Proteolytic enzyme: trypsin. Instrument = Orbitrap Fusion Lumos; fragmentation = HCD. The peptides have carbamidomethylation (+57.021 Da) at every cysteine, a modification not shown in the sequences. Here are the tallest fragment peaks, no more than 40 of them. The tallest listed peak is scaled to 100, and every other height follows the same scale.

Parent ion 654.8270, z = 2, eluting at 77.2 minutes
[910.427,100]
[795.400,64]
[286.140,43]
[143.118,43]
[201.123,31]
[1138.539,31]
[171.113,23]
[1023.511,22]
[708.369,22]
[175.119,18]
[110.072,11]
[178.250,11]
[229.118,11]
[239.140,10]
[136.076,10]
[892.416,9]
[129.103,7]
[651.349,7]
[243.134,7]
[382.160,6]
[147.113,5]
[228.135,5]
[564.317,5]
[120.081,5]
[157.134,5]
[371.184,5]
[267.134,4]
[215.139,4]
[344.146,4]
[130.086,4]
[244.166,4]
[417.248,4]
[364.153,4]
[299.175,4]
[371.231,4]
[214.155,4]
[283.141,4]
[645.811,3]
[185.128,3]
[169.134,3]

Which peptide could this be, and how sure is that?
GLDIDSGSFLER
Probability correct: 99%

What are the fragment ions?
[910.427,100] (y8)
[795.400,64] (y7)
[286.140,43] (b3)
[143.118,43] (a2)
[201.123,31] (int. LD-CO)
[1138.539,31] (y10)
[171.113,23] (b2)
[1023.511,22] (y9)
[708.369,22] (y6)
[175.119,18] (y1)
[110.072,11] (none)
[178.250,11] (none)
[229.118,11] (int. LD)
[239.140,10] (none)
[136.076,10] (none)
[892.416,9] (none)
[129.103,7] (none)
[651.349,7] (y5)
[243.134,7] (int. LE)
[382.160,6] (none)
[147.113,5] (none)
[228.135,5] (none)
[564.317,5] (y4)
[120.081,5] (F immonium)
[157.134,5] (none)
[371.184,5] (none)
[267.134,4] (none)
[215.139,4] (int. LE-CO)
[344.146,4] (int. DID)
[130.086,4] (none)
[244.166,4] (none)
[417.248,4] (y3)
[364.153,4] (none)
[299.175,4] (none)
[371.231,4] (none)
[214.155,4] (none)
[283.141,4] (none)
[645.811,3] (none)
[185.128,3] (none)
[169.134,3] (none)

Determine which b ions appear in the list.
b2 and b3.

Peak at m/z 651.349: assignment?
Ion y5 is the peak at m/z 651.349: the last 5 residues (SFLER), charge 1+.

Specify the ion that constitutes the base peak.
You are looking at y8 at m/z 910.427, which corresponds to the last 8 residues (DSGSFLER), charge 1+.

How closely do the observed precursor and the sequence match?
By calculation the m/z is 654.8251, which means an error of +2.8 ppm.